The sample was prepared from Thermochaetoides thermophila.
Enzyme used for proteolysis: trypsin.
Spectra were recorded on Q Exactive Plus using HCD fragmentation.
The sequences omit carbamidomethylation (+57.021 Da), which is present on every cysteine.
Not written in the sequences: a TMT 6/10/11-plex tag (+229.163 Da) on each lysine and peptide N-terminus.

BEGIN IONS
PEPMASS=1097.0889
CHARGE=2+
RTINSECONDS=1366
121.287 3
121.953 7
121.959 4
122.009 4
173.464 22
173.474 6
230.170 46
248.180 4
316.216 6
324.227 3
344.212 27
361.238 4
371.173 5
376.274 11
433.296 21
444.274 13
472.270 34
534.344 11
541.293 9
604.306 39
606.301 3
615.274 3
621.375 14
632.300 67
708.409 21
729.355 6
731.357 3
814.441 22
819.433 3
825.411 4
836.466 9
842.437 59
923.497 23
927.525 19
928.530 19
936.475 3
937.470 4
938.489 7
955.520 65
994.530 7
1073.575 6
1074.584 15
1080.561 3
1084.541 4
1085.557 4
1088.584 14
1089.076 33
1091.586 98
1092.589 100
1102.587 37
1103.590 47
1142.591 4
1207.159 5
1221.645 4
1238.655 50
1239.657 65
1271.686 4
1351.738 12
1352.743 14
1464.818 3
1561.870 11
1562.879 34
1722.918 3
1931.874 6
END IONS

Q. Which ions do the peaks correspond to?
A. cleaved tag (230.17), a1 (316.22), internal PLI (324.23), b1 (344.21), internal CPL (371.17), y1 (376.27), y2 (433.30), a2 (444.27), b2 (472.27), y3 (534.34), a3 (604.31), b3-NH3 (615.27), y4 (621.38), b3 (632.30), y5 (708.41), b4 (729.36), a5 (814.44), y6-NH3 (819.43), b5-NH3 (825.41), y6 (836.47), b5 (842.44), y7 (923.50), a6 (927.53), a6 iso1 (928.53), b6-NH3 (938.49), b6 (955.52), y8 (994.53), y9-H2O (1073.58), b7-NH3 (1085.56), precursor-NH3^2 (1088.58), y9 (1091.59), y9 iso1 (1092.59), b7 (1102.59), b7 iso1 (1103.59), y10 (1238.66), y10 iso1 (1239.66), y11 (1351.74), y11 iso1 (1352.74), y12 (1464.82), y13 (1561.87)

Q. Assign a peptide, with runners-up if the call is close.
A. NQCPLIFPASQSSTGK 99%

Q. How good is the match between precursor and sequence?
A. Calculated m/z: 1097.0905; error: -1.5 ppm.

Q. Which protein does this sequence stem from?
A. Serine-type peptidase-like protein (CTHT_0045610, G0S9E9, Chaetomium thermophilum), residues 421 to 436.

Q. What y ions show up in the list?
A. y1, y2, y3, y4, y5, y6, y7, y8, y9, y10, y11, y12 and y13.

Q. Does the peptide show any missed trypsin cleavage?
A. The peptide contains none.